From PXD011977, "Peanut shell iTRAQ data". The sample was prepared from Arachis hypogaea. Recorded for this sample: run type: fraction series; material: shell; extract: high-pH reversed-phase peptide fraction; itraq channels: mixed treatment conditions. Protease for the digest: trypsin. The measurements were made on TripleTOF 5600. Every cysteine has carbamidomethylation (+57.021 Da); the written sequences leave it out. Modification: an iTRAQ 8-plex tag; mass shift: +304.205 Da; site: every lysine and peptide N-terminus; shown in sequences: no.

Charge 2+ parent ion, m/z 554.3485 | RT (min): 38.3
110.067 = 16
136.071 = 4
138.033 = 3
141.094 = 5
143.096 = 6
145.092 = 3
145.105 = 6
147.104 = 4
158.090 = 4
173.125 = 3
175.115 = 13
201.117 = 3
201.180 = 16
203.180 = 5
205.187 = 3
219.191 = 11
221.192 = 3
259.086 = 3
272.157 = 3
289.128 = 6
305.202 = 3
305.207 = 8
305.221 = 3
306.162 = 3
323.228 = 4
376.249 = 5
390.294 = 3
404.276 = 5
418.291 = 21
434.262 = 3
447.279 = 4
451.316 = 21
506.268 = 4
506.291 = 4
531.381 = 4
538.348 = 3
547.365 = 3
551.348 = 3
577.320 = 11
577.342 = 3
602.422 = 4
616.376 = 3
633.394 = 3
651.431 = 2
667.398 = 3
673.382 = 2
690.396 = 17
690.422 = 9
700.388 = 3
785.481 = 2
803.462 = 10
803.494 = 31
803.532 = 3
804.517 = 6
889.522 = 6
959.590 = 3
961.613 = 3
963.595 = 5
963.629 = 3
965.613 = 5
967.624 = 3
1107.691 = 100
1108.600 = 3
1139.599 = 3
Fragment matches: 1107.691 is precursor; 418.291 is b1; 690.396 is y6; 577.320 is y5; 289.128 is y2-NH3; 602.422 is b3; 158.090 is y1-NH3; 531.381 is b2; 506.268 is y4; 306.162 is y2; 673.382 is y6-NH3
Possible peptides: {"ILASLMR": "90%"}
Mods: only the fixed ones | Elemental formula: C42[13C]7H90N13[15N]O12S | Precursor error: +3.2 ppm | Share of listed intensity explained: 38% | Bonds covered: 4 of 6 | Measured neutral mass: 1106.682 Da | Residues whose order the peaks leave open: S4-L5, M6-R7